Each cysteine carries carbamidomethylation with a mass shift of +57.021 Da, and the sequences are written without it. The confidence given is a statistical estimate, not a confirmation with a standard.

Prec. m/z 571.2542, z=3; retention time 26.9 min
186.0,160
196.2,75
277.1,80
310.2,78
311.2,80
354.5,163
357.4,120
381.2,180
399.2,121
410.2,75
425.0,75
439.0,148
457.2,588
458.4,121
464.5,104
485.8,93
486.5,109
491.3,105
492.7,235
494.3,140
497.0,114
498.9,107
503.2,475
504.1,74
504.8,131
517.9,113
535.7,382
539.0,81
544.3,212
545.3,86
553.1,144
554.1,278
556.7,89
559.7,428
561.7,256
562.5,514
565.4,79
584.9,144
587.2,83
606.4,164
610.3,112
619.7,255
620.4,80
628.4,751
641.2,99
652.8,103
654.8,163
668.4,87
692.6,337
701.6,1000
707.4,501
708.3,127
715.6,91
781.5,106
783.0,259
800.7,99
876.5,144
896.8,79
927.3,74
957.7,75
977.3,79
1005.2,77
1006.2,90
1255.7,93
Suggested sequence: FYSAHGGGVEYSPFGH (confidence 99%)
Mass error: -1.1 ppm; Explained intensity: 50%; Measured neutral mass: 1710.741 Da; Order not fixed by the main ion series: S3-H5, G8-V9, P13-H16
Peak assignments:
- y4+, 457.2
- y5+ +S, 544.3
- y6+ +Y, 707.4
- y6++, 354.5
- y9++ +GVE, 497.0
- y11++ +GG, 554.1
- y14++ +SAH, 701.6
- y15++ +Y, 783.0
- b2+ +FY, 311.2
- b5+ +SAH, 606.4
- b9+, 876.5
- b10++ +E, 503.2
- b11++ +Y, 584.9
- b12+ +S, 1255.7
- b12++, 628.4
- y14-H2O++, 692.6
- b10-H2O++, 494.3
- b9++ or y13+++, 439.0
- parent-H2O+++, 565.4
- y5+ isotope, 545.3
- y6+ isotope, 708.3

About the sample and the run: Sample details: organism: bioreactor sludge metagenome; material: anaerobic bioreactor sludge; extract: SDS-PAGE gel fraction, trypsin digest; method: nanoLC-MS/MS, LTQ-Orbitrap. Enzyme used for proteolysis: trypsin. The fragments were produced by CID. Expect fragment mass errors of up to 0.5 m/z.